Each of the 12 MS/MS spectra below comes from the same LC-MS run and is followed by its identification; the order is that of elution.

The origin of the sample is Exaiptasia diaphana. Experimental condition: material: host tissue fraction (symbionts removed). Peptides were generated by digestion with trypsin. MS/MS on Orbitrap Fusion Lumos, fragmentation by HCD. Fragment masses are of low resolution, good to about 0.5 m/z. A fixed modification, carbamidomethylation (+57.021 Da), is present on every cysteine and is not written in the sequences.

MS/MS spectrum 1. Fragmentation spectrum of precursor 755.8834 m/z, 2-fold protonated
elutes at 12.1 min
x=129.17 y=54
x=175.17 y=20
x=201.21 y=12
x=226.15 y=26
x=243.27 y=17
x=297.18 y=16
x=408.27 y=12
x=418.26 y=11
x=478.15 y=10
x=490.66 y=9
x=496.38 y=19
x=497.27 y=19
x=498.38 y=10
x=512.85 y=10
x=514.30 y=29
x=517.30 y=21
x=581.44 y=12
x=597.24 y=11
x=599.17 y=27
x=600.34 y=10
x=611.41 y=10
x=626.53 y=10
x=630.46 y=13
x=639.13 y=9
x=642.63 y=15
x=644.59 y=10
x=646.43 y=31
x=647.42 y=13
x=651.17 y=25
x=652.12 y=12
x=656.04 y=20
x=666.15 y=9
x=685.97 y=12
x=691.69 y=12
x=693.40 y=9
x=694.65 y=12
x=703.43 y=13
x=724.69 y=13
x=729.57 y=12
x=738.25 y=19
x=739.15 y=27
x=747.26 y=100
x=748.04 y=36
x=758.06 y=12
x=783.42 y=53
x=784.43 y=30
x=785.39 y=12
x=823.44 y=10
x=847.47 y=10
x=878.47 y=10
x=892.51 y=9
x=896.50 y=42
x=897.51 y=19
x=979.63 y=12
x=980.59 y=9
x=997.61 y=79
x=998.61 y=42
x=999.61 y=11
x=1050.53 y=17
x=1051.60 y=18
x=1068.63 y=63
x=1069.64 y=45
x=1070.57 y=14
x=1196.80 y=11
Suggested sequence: EANKATLHEVNER - 0.99
Precursor mass error: -0.9 ppm; Cleavages seen: 11 of 12; Organism: Exaiptasia diaphana
Peak annotations: y1 +R 175.17, y3 +NE 418.26, y4 +V 517.30, y5 +E 646.43, y6 +H 783.42, y7 +L 896.50, y8 +T 997.61, y9 +A 1068.63, y10 +K 1196.80, y10²⁺ 599.17, y11²⁺ +N 656.04, y12²⁺ +A 691.69, b2 +EA 201.21, b5 +NKA 514.30, y7-H2O 878.47, y9-H2O 1050.53, y9-NH3 1051.60, b3-H2O 297.18, b5-H2O 496.38, b5-NH3 497.27, b8-H2O 847.47, parent-H2O²⁺ 747.26, y5+i 647.42, y6+i 784.43, y7+i 897.51, y8+i 998.61, y9+i 1069.64

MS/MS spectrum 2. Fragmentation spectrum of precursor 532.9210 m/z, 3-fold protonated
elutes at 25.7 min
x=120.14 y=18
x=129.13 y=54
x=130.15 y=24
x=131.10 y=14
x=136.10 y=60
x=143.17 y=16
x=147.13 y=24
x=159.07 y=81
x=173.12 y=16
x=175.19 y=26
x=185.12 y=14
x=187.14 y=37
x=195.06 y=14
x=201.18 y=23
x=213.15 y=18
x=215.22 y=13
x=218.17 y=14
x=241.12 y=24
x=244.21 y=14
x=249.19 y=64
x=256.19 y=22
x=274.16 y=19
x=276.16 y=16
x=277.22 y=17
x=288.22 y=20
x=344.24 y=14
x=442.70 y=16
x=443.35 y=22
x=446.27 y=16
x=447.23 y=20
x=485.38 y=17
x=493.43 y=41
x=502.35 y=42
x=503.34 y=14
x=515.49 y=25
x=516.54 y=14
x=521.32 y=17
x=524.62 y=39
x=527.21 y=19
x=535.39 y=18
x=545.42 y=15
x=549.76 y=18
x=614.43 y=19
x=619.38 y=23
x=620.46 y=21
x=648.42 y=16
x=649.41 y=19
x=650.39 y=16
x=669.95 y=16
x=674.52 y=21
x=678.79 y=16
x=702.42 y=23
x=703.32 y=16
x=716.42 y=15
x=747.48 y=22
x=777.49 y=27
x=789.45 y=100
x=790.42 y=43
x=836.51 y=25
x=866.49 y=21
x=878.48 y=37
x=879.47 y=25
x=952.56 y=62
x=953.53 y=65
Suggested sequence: (-17.03)-QEEELTHKSDELR - 0.99
Precursor mass error: -1.0 ppm; Cleavages seen: 9 of 12; Organism: Exaiptasia diaphana
Peak annotations: y1 +R 175.19, y2 +L 288.22, y5 +SDE 619.38, y6 +K 747.48, y7²⁺ +H 442.70, y8²⁺ +T 493.43, y9²⁺ +L 549.76, y10²⁺ +E 614.43, y11²⁺ +E 678.79, b2 +(-17.03)-QE 241.12, a2 213.15, parent-H2O³⁺ 527.21

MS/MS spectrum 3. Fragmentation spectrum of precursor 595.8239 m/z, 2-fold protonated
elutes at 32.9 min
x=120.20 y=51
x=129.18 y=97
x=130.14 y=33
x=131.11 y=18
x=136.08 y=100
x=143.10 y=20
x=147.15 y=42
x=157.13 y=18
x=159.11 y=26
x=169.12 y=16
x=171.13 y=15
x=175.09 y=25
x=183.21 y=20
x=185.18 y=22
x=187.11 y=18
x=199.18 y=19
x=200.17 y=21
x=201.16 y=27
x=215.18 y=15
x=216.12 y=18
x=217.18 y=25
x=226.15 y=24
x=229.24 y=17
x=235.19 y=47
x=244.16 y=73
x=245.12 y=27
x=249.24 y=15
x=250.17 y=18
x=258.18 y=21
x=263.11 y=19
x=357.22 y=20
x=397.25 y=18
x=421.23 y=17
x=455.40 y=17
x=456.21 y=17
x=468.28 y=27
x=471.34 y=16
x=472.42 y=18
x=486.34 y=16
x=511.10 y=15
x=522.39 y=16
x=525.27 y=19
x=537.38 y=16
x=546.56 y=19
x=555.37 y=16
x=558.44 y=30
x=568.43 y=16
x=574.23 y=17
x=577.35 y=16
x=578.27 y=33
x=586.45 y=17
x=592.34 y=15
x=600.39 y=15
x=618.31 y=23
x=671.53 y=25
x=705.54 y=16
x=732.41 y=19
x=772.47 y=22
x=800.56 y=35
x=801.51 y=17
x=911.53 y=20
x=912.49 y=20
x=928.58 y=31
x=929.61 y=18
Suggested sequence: VYQELSNIPK - 0.99
Precursor mass error: -0.9 ppm; Cleavages seen: 9 of 9; Organism: Exaiptasia diaphana
Peak annotations: y1 +K 147.15, y2 +P 244.16, y3 +I 357.22, y4 +N 471.34, y5 +S 558.44, y6 +L 671.53, y7 +E 800.56, y8 +Q 928.58, y9²⁺ +Y 546.56, b2 +VY 263.11, y1-H2O 129.18, y2-H2O 226.15, y8-NH3 911.53, a2 235.19, imm(Y) 136.08, y7+i 801.51

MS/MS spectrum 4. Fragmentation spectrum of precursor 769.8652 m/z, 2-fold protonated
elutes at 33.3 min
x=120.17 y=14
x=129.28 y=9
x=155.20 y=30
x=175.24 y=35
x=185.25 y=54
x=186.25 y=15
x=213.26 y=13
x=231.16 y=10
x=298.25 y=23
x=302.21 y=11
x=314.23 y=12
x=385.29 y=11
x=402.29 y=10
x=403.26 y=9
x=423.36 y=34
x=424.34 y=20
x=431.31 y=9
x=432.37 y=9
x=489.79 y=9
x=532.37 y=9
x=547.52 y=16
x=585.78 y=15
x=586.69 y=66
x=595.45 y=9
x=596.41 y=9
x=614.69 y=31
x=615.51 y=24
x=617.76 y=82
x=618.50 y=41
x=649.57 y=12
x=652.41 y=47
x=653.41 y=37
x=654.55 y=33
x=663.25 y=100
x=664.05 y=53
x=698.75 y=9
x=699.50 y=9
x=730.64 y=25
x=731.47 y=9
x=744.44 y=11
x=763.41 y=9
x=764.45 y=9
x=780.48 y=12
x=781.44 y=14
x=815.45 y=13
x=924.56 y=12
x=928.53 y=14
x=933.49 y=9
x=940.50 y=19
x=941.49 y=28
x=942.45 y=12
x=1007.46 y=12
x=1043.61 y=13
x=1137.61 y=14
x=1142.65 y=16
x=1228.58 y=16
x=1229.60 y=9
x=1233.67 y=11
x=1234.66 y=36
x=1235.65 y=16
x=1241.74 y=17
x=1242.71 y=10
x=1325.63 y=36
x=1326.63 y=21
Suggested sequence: HCVVDIAPDEVER - 0.90
Precursor mass error: -2.4 ppm; Cleavages seen: 9 of 12; Organism: Exaiptasia diaphana
Peak annotations: y1 +R 175.24, y4 +EVE 532.37, y6 +PD 744.44, y7 +A 815.45, y8 +I 928.53, y9 +D 1043.61, y10 +V 1142.65, y11 +V 1241.74, b2 +HC 298.25, b9 1007.46, b11²⁺ +EV 618.50, y3-H2O 385.29, y11+i 1242.71

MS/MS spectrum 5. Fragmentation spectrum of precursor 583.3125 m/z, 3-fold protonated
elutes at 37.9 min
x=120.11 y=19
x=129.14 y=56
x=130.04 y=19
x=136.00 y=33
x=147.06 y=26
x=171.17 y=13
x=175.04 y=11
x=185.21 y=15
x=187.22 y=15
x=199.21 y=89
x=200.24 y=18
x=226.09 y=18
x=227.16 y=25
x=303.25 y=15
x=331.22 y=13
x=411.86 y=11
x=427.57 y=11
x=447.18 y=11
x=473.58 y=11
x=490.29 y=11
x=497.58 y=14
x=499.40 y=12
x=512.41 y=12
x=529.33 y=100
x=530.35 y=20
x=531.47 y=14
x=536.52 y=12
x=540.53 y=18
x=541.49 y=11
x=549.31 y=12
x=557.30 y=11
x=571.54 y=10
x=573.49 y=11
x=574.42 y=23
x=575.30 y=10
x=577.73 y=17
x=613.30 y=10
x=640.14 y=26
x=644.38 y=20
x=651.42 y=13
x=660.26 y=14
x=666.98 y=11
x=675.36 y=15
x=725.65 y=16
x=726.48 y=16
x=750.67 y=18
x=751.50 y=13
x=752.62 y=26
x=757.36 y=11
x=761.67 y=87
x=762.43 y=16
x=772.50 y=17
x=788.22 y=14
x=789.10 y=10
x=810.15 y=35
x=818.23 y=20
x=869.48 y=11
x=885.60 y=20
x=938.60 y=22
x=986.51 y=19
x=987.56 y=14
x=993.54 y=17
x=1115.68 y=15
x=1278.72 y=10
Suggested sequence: LIATAYETLKDPEQR - 0.99
Precursor mass error: +0.3 ppm; Cleavages seen: 12 of 14; Organism: Exaiptasia diaphana
Peak annotations: y1 +R 175.04, y2 +Q 303.25, y4 +PE 529.33, y5 +D 644.38, y6 +K 772.50, y7 +L 885.60, y8 +T 986.51, y9 +E 1115.68, y10 +Y 1278.72, y10²⁺ 640.14, y11²⁺ +A 675.36, y13²⁺ +AT 761.67, y14²⁺ +I 818.23, b2 +LI 227.16, a2 199.21, parent-H2O³⁺ 577.73, imm(Y) 136.00, y4+i 530.35, y8+i 987.56

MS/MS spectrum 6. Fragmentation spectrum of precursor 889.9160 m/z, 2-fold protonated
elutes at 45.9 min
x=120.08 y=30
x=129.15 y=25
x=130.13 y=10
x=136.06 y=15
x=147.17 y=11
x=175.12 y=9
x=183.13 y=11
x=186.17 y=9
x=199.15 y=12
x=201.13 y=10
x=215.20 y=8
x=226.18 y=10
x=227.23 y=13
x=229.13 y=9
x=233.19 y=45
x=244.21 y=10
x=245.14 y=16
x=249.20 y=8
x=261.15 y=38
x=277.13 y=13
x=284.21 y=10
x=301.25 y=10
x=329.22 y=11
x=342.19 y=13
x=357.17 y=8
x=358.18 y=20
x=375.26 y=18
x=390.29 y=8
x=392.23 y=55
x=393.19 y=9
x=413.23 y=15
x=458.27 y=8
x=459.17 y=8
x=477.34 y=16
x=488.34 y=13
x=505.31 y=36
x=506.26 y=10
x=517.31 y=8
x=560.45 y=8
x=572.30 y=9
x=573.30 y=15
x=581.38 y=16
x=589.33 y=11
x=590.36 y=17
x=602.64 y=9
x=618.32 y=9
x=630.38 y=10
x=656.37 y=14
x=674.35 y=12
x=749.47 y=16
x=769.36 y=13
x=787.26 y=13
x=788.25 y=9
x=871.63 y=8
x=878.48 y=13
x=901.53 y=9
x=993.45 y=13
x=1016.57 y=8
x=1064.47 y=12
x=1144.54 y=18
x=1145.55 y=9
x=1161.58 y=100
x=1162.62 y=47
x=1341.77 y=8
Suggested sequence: IFEDLPADECTINNK - 0.99
Precursor mass error: -1.0 ppm; Cleavages seen: 11 of 14; Organism: Exaiptasia diaphana
Peak annotations: y1 +K 147.17, y3 +NN 375.26, y4 +I 488.34, y5 +T 589.33, y6 +C 749.47, y7 +E 878.48, y8 +D 993.45, y9 +A 1064.47, y10 +P 1161.58, y10²⁺ 581.38, b3 +IFE 390.29, b4 +D 505.31, b5 +L 618.32, b8 +PAD 901.53, y1-H2O 129.15, y3-H2O 357.17, y3-NH3 358.18, y10-NH3 1144.54, a2 233.19, a4 477.34, a5 590.36, y2-NH3 or b2-NH3 244.21, y2 or b2 261.15, y5-NH3 or y10-H2O²⁺ 572.30, imm(F) 120.08, b4+i 506.26, y10-NH3+i 1145.55, y10+i 1162.62

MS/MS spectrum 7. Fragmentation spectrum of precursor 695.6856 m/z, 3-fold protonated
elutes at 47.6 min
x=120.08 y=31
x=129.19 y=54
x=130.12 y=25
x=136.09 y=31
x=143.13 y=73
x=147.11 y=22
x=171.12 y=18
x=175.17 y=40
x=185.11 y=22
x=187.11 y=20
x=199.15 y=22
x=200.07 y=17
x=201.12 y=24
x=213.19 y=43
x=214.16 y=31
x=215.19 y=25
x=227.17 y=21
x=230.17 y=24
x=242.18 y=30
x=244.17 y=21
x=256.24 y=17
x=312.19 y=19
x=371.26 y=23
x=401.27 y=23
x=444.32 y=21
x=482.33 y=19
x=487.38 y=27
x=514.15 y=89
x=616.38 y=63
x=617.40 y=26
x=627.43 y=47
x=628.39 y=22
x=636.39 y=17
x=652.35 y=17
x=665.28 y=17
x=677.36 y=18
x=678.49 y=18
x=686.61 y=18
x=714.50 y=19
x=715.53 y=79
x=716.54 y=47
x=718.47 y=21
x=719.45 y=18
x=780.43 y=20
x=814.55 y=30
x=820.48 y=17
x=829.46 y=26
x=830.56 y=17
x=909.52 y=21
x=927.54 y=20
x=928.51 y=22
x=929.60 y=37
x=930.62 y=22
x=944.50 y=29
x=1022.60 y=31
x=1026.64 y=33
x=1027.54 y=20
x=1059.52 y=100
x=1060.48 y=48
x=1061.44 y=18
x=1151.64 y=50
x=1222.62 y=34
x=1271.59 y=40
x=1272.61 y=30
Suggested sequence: REDLLSDDDPDVVEALKR - 0.99
Precursor mass error: -1.7 ppm; Cleavages seen: 12 of 17; Organism: Exaiptasia diaphana
Peak annotations: y1 +R 175.17, y4 +ALK 487.38, y4²⁺ 244.17, y5 +E 616.38, y6 +V 715.53, y7 +V 814.55, y8 +D 929.60, y9 +P 1026.64, y9²⁺ 514.15, y12²⁺ +DDD 686.61, b3 +RED 401.27, b3²⁺ 201.12, b5 +LL 627.43, b6 +S 714.50, b7 +D 829.46, b8 +D 944.50, b9 +D 1059.52, b11 +PD 1271.59, b11²⁺ 636.39, b8-NH3 927.54, a1 129.19, y5+i 617.40, b5+i 628.39, y6+i 716.54, b7+i 830.56, y8+i 930.62, y9+i 1027.54, b9+i 1060.48, b11+i 1272.61

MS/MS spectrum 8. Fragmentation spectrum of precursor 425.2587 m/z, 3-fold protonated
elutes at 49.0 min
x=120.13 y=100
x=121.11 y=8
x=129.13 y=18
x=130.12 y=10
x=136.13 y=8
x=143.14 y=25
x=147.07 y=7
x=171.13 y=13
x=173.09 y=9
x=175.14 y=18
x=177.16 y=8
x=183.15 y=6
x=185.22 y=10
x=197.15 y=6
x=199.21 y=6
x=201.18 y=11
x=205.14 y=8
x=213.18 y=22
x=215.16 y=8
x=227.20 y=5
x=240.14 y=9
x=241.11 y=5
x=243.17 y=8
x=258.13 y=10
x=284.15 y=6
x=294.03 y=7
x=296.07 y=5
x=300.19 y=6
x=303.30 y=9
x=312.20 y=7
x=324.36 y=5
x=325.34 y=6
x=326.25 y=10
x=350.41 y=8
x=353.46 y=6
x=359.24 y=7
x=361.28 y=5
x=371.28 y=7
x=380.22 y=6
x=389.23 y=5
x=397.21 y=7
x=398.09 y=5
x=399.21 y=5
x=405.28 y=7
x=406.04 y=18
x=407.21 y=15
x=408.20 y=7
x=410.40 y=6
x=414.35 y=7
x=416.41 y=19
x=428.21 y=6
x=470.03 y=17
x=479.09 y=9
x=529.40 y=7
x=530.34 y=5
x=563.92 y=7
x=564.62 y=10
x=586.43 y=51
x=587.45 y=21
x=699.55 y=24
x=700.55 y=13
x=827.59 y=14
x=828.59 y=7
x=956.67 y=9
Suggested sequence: FGLEQIGLIKR - 0.99
Precursor mass error: -0.9 ppm; Cleavages seen: 10 of 10; Organism: Exaiptasia diaphana
Peak annotations: y1 +R 175.14, y2 +K 303.30, y3 +I 416.41, y4 +L 529.40, y5 +G 586.43, y6 +I 699.55, y6²⁺ 350.41, y7 +Q 827.59, y7²⁺ 414.35, y8 +E 956.67, y8²⁺ 479.09, y10²⁺ +GL 563.92, b2 +FG 205.14, y8-H2O²⁺ 470.03, b3-H2O 300.19, a2 177.16, imm(F) 120.13, y5+i 587.45, y6+i 700.55, y7+i 828.59

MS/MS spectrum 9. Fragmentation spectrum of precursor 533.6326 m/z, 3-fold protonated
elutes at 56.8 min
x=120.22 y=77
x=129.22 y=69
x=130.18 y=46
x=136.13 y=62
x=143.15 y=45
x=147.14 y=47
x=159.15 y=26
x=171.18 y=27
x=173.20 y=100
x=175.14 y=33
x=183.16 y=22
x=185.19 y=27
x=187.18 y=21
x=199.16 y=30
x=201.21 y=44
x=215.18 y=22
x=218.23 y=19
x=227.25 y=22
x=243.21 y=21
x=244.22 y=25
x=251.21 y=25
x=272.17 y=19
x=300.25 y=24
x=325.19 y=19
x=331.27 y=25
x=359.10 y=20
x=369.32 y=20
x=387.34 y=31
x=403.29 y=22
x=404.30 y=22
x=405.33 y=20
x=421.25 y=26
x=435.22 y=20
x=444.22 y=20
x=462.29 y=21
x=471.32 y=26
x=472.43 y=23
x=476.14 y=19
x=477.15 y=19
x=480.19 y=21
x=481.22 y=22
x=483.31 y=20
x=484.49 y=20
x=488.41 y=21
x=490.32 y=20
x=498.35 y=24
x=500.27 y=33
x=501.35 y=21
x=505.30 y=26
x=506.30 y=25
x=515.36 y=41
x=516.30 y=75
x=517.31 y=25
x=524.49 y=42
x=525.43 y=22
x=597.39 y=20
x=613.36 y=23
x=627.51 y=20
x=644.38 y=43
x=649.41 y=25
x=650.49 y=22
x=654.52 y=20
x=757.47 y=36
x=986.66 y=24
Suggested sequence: SIGNQITQLQNALAK - 0.99
Precursor mass error: -1.7 ppm; Cleavages seen: 9 of 14; Organism: Exaiptasia diaphana
Peak annotations: y1 +K 147.14, y2 +A 218.23, y3 +L 331.27, y5 +NA 516.30, y6 +Q 644.38, y7 +L 757.47, y9 +TQ 986.66, b2 +SI 201.21, b5 +GNQ 500.27, b6 +I 613.36, y1-H2O 129.22, y5-H2O 498.35, b2-H2O 183.16, a2 173.20, y5+i 517.31

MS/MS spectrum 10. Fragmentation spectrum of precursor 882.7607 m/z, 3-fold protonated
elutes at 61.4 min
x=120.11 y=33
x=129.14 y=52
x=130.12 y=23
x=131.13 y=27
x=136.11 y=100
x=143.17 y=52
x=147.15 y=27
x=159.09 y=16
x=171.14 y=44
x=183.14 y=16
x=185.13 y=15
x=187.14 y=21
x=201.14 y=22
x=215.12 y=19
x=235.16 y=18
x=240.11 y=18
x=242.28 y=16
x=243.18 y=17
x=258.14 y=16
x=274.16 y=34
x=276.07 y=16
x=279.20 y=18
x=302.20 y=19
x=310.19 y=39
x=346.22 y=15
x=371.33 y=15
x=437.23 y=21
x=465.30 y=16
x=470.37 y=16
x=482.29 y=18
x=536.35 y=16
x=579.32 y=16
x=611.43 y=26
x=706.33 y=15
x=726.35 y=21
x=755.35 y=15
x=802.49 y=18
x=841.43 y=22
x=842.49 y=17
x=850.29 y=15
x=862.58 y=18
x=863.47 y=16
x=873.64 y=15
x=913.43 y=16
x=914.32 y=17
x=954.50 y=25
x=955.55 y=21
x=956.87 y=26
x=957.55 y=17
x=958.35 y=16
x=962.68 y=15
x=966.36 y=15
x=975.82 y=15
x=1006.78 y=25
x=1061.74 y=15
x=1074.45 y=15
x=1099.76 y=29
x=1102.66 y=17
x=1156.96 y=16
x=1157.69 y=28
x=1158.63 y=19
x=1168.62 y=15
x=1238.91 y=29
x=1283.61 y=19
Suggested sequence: VAYDGEVSTLSIKDTILDDEGDYK - 0.99
Precursor mass error: +0.3 ppm; Cleavages seen: 16 of 23; Organism: Exaiptasia diaphana
Peak annotations: y1 +K 147.15, y2 +Y 310.19, y4 +GD 482.29, y5 +E 611.43, y6 +D 726.35, y7 +D 841.43, y8 +L 954.50, y10 +TI 1168.62, y11 +D 1283.61, y12²⁺ +K 706.33, y16²⁺ 913.43, y17²⁺ +S 956.87, y18²⁺ +V 1006.78, y20²⁺ +GE 1099.76, y21²⁺ +D 1156.96, y22²⁺ +Y 1238.91, b2 +VA 171.14, y1-H2O 129.14, b21-H2O²⁺ 1102.66, a2 143.17, imm(Y) 136.11

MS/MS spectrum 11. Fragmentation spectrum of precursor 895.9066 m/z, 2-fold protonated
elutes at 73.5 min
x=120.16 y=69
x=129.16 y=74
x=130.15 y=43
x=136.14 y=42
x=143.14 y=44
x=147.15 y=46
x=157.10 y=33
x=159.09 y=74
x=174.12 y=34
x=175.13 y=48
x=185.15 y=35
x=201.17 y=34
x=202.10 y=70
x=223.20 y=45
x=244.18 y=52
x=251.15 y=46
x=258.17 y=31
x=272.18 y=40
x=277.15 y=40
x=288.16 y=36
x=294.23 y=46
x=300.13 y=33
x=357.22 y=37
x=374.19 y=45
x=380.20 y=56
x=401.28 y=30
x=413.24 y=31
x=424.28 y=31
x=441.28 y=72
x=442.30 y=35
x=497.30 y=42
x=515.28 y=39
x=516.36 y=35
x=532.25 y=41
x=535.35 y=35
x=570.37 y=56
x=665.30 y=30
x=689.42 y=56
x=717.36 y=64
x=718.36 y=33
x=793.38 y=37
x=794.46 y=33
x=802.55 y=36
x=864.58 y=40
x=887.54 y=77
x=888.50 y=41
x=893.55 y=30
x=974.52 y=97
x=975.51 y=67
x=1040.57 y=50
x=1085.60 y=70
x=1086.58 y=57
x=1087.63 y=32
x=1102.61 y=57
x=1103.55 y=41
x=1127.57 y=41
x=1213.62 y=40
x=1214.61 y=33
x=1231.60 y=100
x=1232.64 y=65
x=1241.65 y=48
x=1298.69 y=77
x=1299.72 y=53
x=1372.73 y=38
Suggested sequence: NSDGWEQSGLFEFFK - 0.99
Precursor mass error: +2.2 ppm; Cleavages seen: 11 of 14; Organism: Exaiptasia diaphana
Peak annotations: y1 +K 147.15, y2 +F 294.23, y3 +F 441.28, y4 +E 570.37, y5 +F 717.36, y7 +GL 887.54, y8 +S 974.52, y9 +Q 1102.61, y10 +E 1231.60, b2 +NS 202.10, b4 +DG 374.19, b6 +WE 689.42, y1-H2O 129.16, b3-NH3 300.13, a2 174.12, imm(F) 120.16, imm(W) 159.09, y5+i 718.36, y7+i 888.50, y8+i 975.51, y9+i 1103.55, y10+i 1232.64

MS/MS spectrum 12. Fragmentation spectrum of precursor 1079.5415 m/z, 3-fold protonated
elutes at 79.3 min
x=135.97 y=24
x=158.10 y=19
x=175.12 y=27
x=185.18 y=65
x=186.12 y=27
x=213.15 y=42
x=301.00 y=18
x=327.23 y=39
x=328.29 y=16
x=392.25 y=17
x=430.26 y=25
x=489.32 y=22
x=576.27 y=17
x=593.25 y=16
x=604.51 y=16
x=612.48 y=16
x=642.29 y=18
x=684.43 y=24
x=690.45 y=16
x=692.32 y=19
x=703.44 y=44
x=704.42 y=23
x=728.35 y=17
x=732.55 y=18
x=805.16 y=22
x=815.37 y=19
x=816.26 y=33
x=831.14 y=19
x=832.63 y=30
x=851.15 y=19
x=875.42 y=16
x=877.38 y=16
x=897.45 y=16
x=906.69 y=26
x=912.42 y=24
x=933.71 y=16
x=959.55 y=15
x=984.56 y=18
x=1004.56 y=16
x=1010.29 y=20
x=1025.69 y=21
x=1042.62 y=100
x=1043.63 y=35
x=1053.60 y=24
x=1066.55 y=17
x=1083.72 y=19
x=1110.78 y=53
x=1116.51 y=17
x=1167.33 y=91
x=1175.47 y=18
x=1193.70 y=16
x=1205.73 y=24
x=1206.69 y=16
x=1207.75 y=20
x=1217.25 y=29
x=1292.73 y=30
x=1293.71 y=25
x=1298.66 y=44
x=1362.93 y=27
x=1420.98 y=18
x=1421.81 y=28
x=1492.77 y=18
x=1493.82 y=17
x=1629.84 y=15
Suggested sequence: IVNADEYVLNYLEAHAESYPIETINSIR - 0.99
Precursor mass error: -0.3 ppm; Cleavages seen: 18 of 27; Organism: Exaiptasia diaphana
Peak annotations: y1 +R 175.12, y4 +NSI 489.32, y6 +TI 703.44, y7 +E 832.63, y9 +PI 1042.62, y10 +Y 1205.73, y11 +S 1292.73, y12 +E 1421.81, y13 +A 1492.77, y14 +H 1629.84, y15²⁺ +A 851.15, y18²⁺ +YLE 1053.60, y19²⁺ +N 1110.78, y20²⁺ +L 1167.33, y22²⁺ +YV 1298.66, y23²⁺ +E 1362.93, b2 +IV 213.15, b3 +N 327.23, b6 +ADE 642.29, y1-NH3 158.10, y9-NH3 1025.69, y16-H2O²⁺ 906.69, y21-H2O²⁺ 1207.75, a2 185.18, y14²⁺ or y7-NH3 815.37, imm(Y) 135.97, y6+i 704.42, y9+i 1043.63, y10+i 1206.69, y11+i 1293.71, y13+i 1493.82